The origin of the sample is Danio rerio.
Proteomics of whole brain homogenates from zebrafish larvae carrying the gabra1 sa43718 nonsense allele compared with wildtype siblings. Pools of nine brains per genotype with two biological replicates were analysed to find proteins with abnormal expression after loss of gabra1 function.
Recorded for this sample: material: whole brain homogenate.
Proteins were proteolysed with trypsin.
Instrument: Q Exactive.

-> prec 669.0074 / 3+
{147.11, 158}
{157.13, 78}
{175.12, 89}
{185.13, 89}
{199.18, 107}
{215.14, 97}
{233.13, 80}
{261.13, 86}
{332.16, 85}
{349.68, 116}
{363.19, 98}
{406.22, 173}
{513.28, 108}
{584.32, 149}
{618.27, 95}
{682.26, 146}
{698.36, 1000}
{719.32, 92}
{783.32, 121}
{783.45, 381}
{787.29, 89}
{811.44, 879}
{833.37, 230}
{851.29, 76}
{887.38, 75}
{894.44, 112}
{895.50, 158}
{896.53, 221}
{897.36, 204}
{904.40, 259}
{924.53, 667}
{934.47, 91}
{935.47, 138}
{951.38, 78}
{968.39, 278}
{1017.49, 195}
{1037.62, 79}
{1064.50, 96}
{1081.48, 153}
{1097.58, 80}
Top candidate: RIENANILIANTGM[Oxidation]DTDK
How sure: secure, 99%
Molecular formula: C82H141N25O31S | Calculated mass: 2003.9946 Da | Intensity explained: 81% | Cleavages seen: 11 of 17 | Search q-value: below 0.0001 | Protein: T-complex protein 1 subunit beta (cct2, Q6PBW6) | Protein positions: 231-248 | Measured neutral mass: 2004.000 Da | Residues the ladder does not order: R1-N4, G13-D15, T16-D17
Ion assignments: y1 at 147.11; y3 at 363.19; y6 at 682.26; y7 at 783.32; y8 at 897.36; y9 at 968.39; y10 at 1081.48; b4 at 513.28; b5 at 584.32; b6 at 698.36; b6^2 at 349.68; b7 at 811.44; b7^2 at 406.22; b8 at 924.53; b9 at 1037.62; y6-CH4SO at 618.27; y7-CH4SO at 719.32; y8-CH4SO at 833.37; y9-CH4SO at 904.40; y9-NH3 at 951.38; y10-CH4SO at 1017.49; a7 at 783.45; a8 at 896.53; IA-CO internal at 157.13; IA internal at 185.13